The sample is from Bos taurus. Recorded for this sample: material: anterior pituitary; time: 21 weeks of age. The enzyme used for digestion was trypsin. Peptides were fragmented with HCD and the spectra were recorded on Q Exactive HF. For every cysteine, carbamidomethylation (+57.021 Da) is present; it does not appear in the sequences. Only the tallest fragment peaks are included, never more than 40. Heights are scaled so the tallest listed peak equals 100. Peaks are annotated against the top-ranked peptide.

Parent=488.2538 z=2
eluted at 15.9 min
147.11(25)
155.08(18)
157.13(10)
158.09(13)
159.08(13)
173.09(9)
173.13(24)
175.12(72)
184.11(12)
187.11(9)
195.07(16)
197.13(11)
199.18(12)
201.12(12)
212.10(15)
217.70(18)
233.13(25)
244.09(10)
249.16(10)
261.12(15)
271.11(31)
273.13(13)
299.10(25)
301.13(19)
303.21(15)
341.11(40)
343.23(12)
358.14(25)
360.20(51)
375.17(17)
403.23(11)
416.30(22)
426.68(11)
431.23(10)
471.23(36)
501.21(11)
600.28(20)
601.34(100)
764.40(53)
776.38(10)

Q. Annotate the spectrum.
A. 175.12 y1, 360.20 y3, 601.34 y5, 764.40 y6, 431.23 y7++, 212.10 b2, 375.17 b3, 158.09 y1-NH3, 195.07 b2-NH3, 358.14 b3-NH3, 184.11 a2, 233.13 int(PY-CO), 261.12 int(PY)

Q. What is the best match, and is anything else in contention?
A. NPYLQGQR [0.98]

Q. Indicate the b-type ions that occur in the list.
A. b2 and b3.

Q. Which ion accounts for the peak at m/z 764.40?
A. The peak at m/z 764.40 belongs to y6, i.e. the last 6 residues (YLQGQR), charge 1+.